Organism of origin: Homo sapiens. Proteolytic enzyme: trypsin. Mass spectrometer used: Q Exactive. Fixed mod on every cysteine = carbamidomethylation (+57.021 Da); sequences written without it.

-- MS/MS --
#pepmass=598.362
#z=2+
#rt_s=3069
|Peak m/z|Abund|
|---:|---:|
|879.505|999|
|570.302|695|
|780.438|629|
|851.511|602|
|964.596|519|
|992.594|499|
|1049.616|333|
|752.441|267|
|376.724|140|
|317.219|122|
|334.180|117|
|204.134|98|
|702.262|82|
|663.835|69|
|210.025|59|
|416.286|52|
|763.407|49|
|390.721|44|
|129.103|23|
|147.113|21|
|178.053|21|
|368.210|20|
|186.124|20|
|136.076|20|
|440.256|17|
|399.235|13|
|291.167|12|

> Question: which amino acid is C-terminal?
Lysine [K].

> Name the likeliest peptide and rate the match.
RLEGNPIVLGK (prob. 0.99)

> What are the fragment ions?
147.113: y(1)
204.134: y(2)
317.219: y(3)
416.286: y(4)
399.235: b(3)
570.302: b(5)
334.180: b(6)²⁺
780.438: b(7)
390.721: b(7)²⁺
879.505: b(8)
440.256: b(8)²⁺
992.594: b(9)
1049.616: b(10)
129.103: y(1)-H2O
186.124: y(2)-H2O
763.407: b(7)-NH3
752.441: a(7)
851.511: a(8)
964.596: a(9)

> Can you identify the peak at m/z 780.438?
m/z 780.438, ion b(7), the first 7 residues (RLEGNPI), charge 1+.

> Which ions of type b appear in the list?
b3, b5, b6, b7, b8, b9 and b10.